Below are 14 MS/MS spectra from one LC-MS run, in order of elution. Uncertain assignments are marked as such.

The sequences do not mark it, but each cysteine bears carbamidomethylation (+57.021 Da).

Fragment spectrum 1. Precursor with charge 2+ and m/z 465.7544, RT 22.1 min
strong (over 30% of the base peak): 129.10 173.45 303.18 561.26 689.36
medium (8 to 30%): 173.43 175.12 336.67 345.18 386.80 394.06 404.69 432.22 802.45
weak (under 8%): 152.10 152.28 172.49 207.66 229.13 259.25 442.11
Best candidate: GALKEEQR - probable, 90%
Elemental formula: C38H67N13O14
Monoisotopic mass: 929.4930 Da
Matched intensity: 62%
Observed mass: 929.494 Da
Annotation: 175.12 -> y1, 303.18 -> y2, 336.67 -> y5-NH3++, 345.18 -> y5++, 432.22 -> y3, 561.26 -> y4, 689.36 -> y5, 802.45 -> y6

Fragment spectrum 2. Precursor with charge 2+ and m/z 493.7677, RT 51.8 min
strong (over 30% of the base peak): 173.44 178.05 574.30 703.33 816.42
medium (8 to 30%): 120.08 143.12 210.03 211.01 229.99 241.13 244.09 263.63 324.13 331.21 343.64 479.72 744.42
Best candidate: AVLEQDVGR - secure, 99%
Elemental formula: C41H71N13O15
Monoisotopic mass: 985.5193 Da
Matched intensity: 35%
Observed mass: 985.521 Da
Annotation: 143.12 -> a2, 331.21 -> y3, 574.30 -> y5, 703.33 -> y6, 816.42 -> y7

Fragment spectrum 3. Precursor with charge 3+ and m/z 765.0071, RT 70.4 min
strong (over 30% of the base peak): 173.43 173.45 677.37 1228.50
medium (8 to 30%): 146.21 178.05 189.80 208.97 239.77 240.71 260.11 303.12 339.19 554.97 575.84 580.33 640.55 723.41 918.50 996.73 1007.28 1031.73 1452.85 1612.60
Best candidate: [-17.0265]-QSKPEDSASAEDMEQPPGPGPR - uncertain, 60%
Observed mass: 2291.999 Da
Annotation: 339.19 -> y7++, 580.33 -> y6, 677.37 -> y7, 1228.50 -> b12

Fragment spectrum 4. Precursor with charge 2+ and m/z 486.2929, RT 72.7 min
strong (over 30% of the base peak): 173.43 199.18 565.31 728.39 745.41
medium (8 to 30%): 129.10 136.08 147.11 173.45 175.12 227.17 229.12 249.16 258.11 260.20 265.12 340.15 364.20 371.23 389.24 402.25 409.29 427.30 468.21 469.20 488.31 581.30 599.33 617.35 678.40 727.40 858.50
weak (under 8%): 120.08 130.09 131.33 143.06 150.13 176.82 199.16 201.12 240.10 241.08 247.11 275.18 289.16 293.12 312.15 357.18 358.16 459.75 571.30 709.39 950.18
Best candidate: LIQEVELK - secure, 99%
Elemental formula: C44H78N10O14
Monoisotopic mass: 970.5699 Da
Matched intensity: 59%
Observed mass: 970.571 Da
Annotation: 129.10 -> y1-H2O, 130.09 -> y1-NH3, 147.11 -> y1, 199.18 -> a2, 201.12 -> int. EV-CO, 227.17 -> b2, 229.12 -> int. EV, 240.10 -> int. QE-H2O, 258.11 -> int. QE, 260.20 -> y2, 340.15 -> int. EVE-H2O, 357.18 -> int. QEV, 358.16 -> int. EVE, 364.20 -> y6-H2O++, 371.23 -> y3-H2O, 389.24 -> y3, 488.31 -> y4, 617.35 -> y5, 727.40 -> y6-H2O, 728.39 -> y6-NH3, 745.41 -> y6, 858.50 -> y7

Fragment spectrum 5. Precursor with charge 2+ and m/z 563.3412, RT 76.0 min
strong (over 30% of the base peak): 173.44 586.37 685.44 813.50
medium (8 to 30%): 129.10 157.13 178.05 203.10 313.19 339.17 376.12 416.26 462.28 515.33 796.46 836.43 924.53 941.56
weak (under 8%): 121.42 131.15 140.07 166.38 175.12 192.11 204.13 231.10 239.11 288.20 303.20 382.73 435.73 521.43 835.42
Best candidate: ALQQVAVQLR - secure, 99%
Elemental formula: C49H88N16O14
Monoisotopic mass: 1124.6666 Da
Matched intensity: 48%
Observed mass: 1124.668 Da
Annotation: 157.13 -> a2, 175.12 -> y1, 288.20 -> y2, 313.19 -> b3, 416.26 -> y3, 515.33 -> y4, 586.37 -> y5, 685.44 -> y6, 796.46 -> y7-NH3, 813.50 -> y7, 924.53 -> y8-NH3, 941.56 -> y8

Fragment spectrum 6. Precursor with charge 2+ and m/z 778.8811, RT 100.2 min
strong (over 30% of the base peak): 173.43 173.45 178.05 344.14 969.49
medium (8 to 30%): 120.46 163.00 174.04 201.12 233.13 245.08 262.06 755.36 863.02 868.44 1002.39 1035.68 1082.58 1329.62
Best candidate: VEDMLTLNETYTK - probable, 90%
Elemental formula: C67H109N15O25S
Monoisotopic mass: 1555.7440 Da
Matched intensity: 45%
Observed mass: 1555.748 Da
Annotation: 201.12 -> a2, 245.08 -> int. ED, 344.14 -> b3, 755.36 -> y6, 868.44 -> y7, 969.49 -> y8, 1082.58 -> y9

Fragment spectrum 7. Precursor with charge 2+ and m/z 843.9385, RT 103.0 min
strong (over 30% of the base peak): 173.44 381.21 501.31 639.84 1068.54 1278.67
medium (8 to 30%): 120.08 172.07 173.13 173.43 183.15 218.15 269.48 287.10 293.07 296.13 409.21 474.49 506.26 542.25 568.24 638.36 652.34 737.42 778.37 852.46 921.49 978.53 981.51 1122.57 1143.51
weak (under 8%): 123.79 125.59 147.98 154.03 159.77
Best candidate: [-17.0265]-QPSLPLSEDVHPSVAK - secure, 99%
Elemental formula: C75H119N19O25
Monoisotopic mass: 1685.8625 Da
Matched intensity: 52%
Observed mass: 1685.862 Da
Annotation: 218.15 -> y2, 296.13 -> b3, 381.21 -> a4, 409.21 -> b4, 501.31 -> y5, 506.26 -> b5, 542.25 -> int. PLSED, 638.36 -> y6, 639.84 -> y12++, 852.46 -> y8, 981.51 -> y9, 1068.54 -> y10, 1278.67 -> y12

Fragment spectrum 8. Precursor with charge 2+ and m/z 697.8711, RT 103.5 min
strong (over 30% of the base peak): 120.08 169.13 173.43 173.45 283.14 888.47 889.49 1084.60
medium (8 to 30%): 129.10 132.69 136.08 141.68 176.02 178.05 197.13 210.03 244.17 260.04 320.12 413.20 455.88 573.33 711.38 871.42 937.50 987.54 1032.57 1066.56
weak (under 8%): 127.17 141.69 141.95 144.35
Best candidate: YFPVTDVAQLNK - probable, 90%
Elemental formula: C65H99N15O19
Monoisotopic mass: 1393.7242 Da
Matched intensity: 37%
Observed mass: 1393.728 Da
Annotation: 120.08 -> imm(F), 129.10 -> y1-H2O, 136.08 -> imm(Y), 283.14 -> a2, 413.20 -> int. PVTD, 573.33 -> y5, 888.47 -> y8, 987.54 -> y9, 1084.60 -> y10

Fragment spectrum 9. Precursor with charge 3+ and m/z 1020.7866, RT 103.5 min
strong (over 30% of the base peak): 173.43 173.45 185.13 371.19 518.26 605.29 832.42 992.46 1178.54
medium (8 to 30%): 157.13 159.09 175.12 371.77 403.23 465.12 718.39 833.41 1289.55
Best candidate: IAADLGSSSHPEEGATCAQWCNISDLDR - probable, 90%
Elemental formula: C125H194N38O48S2
Monoisotopic mass: 3059.3349 Da
Matched intensity: 73%
Observed mass: 3059.338 Da
Annotation: 157.13 -> a2, 159.09 -> imm(W), 175.12 -> y1, 185.13 -> b2, 371.19 -> b4, 403.23 -> y3, 518.26 -> y4, 605.29 -> y5, 718.39 -> y6, 832.42 -> y7, 992.46 -> y8, 1178.54 -> y9, 1289.55 -> y10-NH3

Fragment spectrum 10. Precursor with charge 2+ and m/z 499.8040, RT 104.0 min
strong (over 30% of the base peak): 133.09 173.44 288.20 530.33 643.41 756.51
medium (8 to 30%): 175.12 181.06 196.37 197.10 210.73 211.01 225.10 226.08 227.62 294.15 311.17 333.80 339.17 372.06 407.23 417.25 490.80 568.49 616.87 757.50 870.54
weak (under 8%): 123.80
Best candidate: QNLLLELR - secure, 99%
Elemental formula: C44H79N13O13
Monoisotopic mass: 997.5920 Da
Matched intensity: 61%
Observed mass: 997.593 Da
Annotation: 175.12 -> y1, 225.10 -> b2-H2O, 226.08 -> b2-NH3, 288.20 -> y2, 339.17 -> b3-NH3, 417.25 -> y3, 490.80 -> parent-H2O++, 530.33 -> y4, 643.41 -> y5, 756.51 -> y6, 870.54 -> y7

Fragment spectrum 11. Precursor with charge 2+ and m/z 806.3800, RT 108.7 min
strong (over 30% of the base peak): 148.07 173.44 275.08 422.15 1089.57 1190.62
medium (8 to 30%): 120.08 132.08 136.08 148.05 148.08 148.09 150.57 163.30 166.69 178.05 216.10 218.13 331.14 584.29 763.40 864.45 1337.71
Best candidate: NCFTPQTGLSDIMK - probable, 90%
Elemental formula: C68H110N18O23S2
Monoisotopic mass: 1610.7433 Da
Matched intensity: 41%
Observed mass: 1610.745 Da
Annotation: 120.08 -> imm(F), 275.08 -> b2, 422.15 -> b3, 763.40 -> y7, 864.45 -> y8, 1089.57 -> y10, 1190.62 -> y11

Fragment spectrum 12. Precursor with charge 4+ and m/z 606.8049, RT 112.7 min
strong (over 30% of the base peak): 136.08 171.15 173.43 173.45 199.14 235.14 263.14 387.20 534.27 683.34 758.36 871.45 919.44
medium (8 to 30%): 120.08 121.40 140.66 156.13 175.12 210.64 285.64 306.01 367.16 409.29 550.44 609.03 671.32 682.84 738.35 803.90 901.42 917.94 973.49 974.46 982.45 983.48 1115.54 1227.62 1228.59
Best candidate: VVYVENDIQHLQDLSHFPDR - secure, 99%
Elemental formula: C108H162N30O34
Monoisotopic mass: 2423.1870 Da
Matched intensity: 59%
Observed mass: 2423.190 Da
Annotation: 120.08 -> imm(F), 136.08 -> imm(Y), 171.15 -> a2, 175.12 -> y1, 199.14 -> b2, 235.14 -> int. VY-CO, 263.14 -> int. VY, 387.20 -> y3, 534.27 -> y4, 671.32 -> y5, 682.84 -> y11++, 683.34 -> y11++ isotope, 738.35 -> y12-NH3++, 758.36 -> y6, 871.45 -> y7, 917.94 -> y15++, 982.45 -> y16++, 1227.62 -> y10

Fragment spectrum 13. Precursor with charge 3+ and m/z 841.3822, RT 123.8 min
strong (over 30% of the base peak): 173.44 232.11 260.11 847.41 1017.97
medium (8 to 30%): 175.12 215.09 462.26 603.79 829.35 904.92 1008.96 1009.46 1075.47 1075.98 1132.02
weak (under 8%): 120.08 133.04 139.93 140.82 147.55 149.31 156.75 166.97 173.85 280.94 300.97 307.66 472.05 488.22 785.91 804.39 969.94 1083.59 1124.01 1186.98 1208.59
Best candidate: CVIDPEDSSVVDNELWSDMRR - probable, 90%
Elemental formula: C104H164N30O39S2
Monoisotopic mass: 2521.1213 Da
Matched intensity: 70%
Observed mass: 2521.125 Da
Annotation: 133.04 -> a1, 175.12 -> y1, 232.11 -> a2, 260.11 -> b2, 462.26 -> y3, 488.22 -> b4, 603.79 -> y9++, 829.35 -> b7, 847.41 -> y14++, 904.92 -> y15++, 1008.96 -> y17-H2O++, 1009.46 -> y17-NH3++, 1017.97 -> y17++, 1075.47 -> y18++, 1075.98 -> y18++ isotope, 1132.02 -> y19++

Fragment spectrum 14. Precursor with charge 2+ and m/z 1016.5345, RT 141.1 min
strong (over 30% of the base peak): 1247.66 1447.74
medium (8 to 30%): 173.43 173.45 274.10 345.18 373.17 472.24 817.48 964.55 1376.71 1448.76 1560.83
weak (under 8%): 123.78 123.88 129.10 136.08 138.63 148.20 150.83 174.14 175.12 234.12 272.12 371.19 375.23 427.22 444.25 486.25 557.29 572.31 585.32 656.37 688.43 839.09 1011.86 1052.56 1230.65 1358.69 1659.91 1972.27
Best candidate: TGDVVLAEPADFESLLLSR - probable, 90%
Elemental formula: C90H146N22O31
Monoisotopic mass: 2031.0524 Da
Matched intensity: 74%
Observed mass: 2031.054 Da
Annotation: 175.12 -> y1, 272.12 -> int. GDV, 274.10 -> b3, 345.18 -> a4, 371.19 -> int. GDVV, 373.17 -> b4, 375.23 -> y3, 444.25 -> a5, 472.24 -> b5, 585.32 -> b6, 656.37 -> b7, 688.43 -> y6, 817.48 -> y7, 964.55 -> y8, 1230.65 -> y11-NH3, 1247.66 -> y11, 1358.69 -> y12-H2O, 1376.71 -> y12, 1447.74 -> y13, 1560.83 -> y14, 1659.91 -> y15

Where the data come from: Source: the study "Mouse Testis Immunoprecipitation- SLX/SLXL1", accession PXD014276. The sample derives from Mus musculus. Proteins were cut into peptides with trypsin. MS2 fragmentation method: HCD.